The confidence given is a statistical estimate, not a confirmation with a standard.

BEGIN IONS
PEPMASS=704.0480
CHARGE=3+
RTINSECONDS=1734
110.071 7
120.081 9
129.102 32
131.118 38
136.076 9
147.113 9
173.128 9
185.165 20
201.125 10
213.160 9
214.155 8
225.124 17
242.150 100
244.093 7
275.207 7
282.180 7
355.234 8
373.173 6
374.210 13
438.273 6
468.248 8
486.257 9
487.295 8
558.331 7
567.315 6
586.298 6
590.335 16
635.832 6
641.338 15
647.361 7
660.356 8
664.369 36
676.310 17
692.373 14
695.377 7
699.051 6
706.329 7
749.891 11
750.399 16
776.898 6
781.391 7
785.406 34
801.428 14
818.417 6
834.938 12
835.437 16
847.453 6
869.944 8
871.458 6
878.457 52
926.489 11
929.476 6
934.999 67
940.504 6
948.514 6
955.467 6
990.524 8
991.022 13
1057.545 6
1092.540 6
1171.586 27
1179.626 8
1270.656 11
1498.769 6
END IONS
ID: LQISVADLVNQQHPEYKK (prob. 99%)
Calculated monoisotopic mass: 2109.1219 Da; Mass error: +0.2 ppm; Cleavages seen: 15 of 17; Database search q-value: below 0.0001; Protein: Arsenate reductase like protein (Celly_3059, F0RDD4); Position in protein: 58-75; Residues whose order the peaks leave open: L1-Q2
Labelled peaks:
110.07 immonium H
129.10 y1-H2O
136.08 immonium Y
147.11 y1
173.13 int IS-CO
185.17 int LV-CO
201.13 int IS
213.16 int LV
214.16 a2
225.12 b2-NH3
242.15 b2
275.21 y2
355.23 b3
373.17 int SVAD
438.27 y3
567.32 y4
586.30 y9++
635.83 y10++
664.37 y5
692.37 y11++
749.89 y12++
750.40 y12++ 13C
776.90 y13-NH3++
785.41 y13++
801.43 y6
834.94 y14++
835.44 y14++ 13C
869.94 y15-NH3++
878.46 y15++
926.49 y16-NH3++
935.00 y16++
1057.55 y8
1171.59 y9
1270.66 y10
1498.77 y12

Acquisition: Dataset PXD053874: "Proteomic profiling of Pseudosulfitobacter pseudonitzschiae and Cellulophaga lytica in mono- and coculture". Organisms in this study: Cellulophaga lytica and Pseudosulfitobacter pseudonitzschiae. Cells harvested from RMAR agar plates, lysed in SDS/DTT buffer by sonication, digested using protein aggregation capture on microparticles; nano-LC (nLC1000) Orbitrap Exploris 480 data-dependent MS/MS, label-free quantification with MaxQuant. Recorded for this sample: material: cells from agar colonies; medium: RMAR agar (1.2% agar). Enzyme used for proteolysis: trypsin. MS/MS on Orbitrap Exploris 480, fragmentation by HCD.